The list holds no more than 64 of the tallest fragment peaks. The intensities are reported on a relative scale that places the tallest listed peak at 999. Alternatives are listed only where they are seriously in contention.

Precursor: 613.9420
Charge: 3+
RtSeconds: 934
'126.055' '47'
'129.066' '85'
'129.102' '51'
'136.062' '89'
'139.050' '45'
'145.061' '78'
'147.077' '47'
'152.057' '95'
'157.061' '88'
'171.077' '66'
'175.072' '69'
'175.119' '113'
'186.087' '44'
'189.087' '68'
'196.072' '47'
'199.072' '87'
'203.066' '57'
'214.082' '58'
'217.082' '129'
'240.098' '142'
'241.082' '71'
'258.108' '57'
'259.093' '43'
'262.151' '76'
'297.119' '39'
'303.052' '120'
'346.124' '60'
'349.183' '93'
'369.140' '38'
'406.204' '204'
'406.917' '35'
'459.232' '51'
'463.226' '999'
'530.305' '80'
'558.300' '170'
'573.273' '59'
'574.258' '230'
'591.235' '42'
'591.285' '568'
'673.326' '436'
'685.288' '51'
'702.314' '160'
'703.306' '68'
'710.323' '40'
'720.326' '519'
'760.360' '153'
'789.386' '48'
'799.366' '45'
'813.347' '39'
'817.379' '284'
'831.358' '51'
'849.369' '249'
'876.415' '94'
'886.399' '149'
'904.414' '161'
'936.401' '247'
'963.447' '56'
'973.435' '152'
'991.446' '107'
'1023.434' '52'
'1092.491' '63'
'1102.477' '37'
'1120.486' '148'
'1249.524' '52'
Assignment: GSRASVDSGSSEEQGGSSR
Confidence: confident
Mods: none; Formula: C68H114N26O34; Monoisotopic mass: 1838.7991 Da; Taxon: Homo sapiens; Specificity: one end was not made by the enzyme; Stretches of unproven order: G1-S2, R3-S5
Matched peaks: 463.23 y5 | 591.29 y6 | 720.33 y7 | 673.33 b7 | 817.38 b9 | 849.37 y8 | 936.40 y9 | 574.26 y6-NH3 | 406.20 y4 | 558.30 b6 | 904.41 b10 | 702.31 y7-H2O | 760.36 b8 | 973.44 b11-H2O | 886.40 b10-H2O | 1120.49 b12 | 240.10 internal EQ-H2O | 217.08 internal SE | 175.12 y1 | 991.45 b11 | 876.42 a10 | 349.18 y3 | 157.06 internal SS-H2O | 199.07 internal SE-H2O | 530.31 a6 | 145.06 b2 | 262.15 y2 | 241.08 internal EE-H2O | 175.07 internal SS | 703.31 y7-NH3 | 189.09 internal SE-CO | 1092.49 a12 | 346.12 internal SEE | 573.27 y6-H2O | 203.07 internal DS | 258.11 internal EQ | 963.45 a11 | 1249.52 b13 | 1023.43 y10 | 831.36 y8-H2O | 459.23 b5 | 789.39 a9 | 147.08 internal SS-CO | 799.37 b9-H2O | 186.09 internal QG | 259.09 internal EE | 1102.48 b12-H2O

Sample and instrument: This one is from Homo sapiens. Conditioned medium collected 24 h after 10 µM forskolin stimulation; 10 kDa filtrate peptides desalted by C18 and SCX STAGE tips; nano-LC on Poroshell C18 (95 min gradient), Orbitrap HF-X, data-dependent top-15 HCD. Recorded for this sample: material: organoid conditioned medium; treatment: forskolin; dose: 10 µM; time: 24 h secretion after 5 days differentiation; extract: 10 kDa filtrate, endogenous peptides. Proteolysis was carried out with trypsin. The fragmentation method was HCD.